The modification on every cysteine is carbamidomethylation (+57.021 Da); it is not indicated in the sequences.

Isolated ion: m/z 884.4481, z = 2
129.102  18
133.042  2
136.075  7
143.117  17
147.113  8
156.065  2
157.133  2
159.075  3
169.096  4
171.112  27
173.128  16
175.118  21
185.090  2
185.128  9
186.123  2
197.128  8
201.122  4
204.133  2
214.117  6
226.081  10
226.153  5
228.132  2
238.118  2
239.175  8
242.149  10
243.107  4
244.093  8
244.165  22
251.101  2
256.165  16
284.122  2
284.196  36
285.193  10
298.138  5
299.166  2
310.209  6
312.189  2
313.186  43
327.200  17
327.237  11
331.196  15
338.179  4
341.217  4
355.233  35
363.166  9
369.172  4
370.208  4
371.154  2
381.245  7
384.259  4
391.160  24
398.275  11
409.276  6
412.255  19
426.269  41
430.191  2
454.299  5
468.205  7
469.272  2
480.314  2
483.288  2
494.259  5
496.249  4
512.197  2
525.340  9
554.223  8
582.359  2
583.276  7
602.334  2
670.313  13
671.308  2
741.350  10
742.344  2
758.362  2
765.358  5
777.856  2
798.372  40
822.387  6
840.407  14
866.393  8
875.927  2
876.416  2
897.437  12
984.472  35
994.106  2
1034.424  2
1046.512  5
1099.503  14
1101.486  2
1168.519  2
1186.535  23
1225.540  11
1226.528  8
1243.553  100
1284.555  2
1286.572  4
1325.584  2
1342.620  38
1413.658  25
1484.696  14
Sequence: AVIAAVGSDSVGASSSAYR
Certainty: confident
PTMs: none; Elemental formula: C74H122N22O28; Mass error: +1.0 ppm; Share of listed intensity explained: 61%; Bonds covered: 16 of 18; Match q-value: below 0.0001; Protein's organism: Phaeodactylum tricornutum; Neutral mass: 1766.882 Da
Fragment matches: 175.118 (y_1), 338.179 (y_2), 496.249 (y_4), 583.276 (y_5), 670.313 (y_6), 741.350 (y_7), 798.372 (y_8), 897.437 (y_9), 984.472 (y_10), 1099.503 (y_11), 1186.535 (y_12), 1243.553 (y_13), 1342.620 (y_14), 1413.658 (y_15), 1484.696 (y_16), 171.112 (b_2), 284.196 (b_3), 355.233 (b_4), 426.269 (b_5), 525.340 (b_6), 582.359 (b_7), 1168.519 (y_12-H2O), 1225.540 (y_13-H2O), 1226.528 (y_13-NH3), 1325.584 (y_14-NH3), 840.407 (y_18-NH3++), 143.117 (a_2), 327.237 (a_4), 398.275 (a_5), 875.927 (prec-NH3++), 157.133 (int. IA-CO), 159.075 (int. AS), 185.128 (int. IA), 228.132 (int. AVG), 242.149 (int. AAV), 256.165 (int. IAA), 136.075 (imm. Y)

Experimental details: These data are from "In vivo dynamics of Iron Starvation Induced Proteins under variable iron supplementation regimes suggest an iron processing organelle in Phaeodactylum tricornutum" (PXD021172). Sample source (organism): Phaeodactylum tricornutum. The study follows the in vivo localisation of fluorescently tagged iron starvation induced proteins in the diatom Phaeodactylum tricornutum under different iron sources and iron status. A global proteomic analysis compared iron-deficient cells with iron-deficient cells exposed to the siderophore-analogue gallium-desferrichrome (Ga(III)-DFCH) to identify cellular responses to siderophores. Cells grown in Mf medium, then 3 days iron-deficient ± 1 µM Ga(III)-DFCH; sonication with digitonin, acetone precipitation, trypsin digestion, ZipTip desalting; nanoLC C18 50 cm, 2 h gradient, Q Exactive Plus, HCD Top20 DDA. The sample: material: cells. Proteolytic enzyme: trypsin. Analysis was carried out on Q Exactive Plus.